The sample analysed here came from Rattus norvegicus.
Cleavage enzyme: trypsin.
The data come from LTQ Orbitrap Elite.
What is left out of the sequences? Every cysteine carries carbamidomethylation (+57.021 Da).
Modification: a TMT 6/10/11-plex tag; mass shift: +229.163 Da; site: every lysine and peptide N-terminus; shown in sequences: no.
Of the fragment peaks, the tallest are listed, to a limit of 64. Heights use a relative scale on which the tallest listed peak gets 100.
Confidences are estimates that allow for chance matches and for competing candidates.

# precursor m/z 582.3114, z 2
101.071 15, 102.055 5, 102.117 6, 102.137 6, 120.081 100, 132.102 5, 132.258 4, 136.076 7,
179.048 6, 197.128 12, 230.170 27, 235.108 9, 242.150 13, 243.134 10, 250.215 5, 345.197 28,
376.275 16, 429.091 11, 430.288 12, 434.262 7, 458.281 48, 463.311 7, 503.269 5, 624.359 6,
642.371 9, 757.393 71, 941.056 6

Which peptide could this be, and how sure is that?
DIPSDFQL (99%)

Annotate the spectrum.
132.10 = y(1), 345.20 = b(1), 458.28 = b(2), 642.37 = b(4), 757.39 = b(5), 242.15 = y(2)-18, 243.13 = y(2)-17, 624.36 = b(4)-18, 430.29 = a(2), 101.07 = imm. Q, 120.08 = imm. F, 230.17 = cleaved tag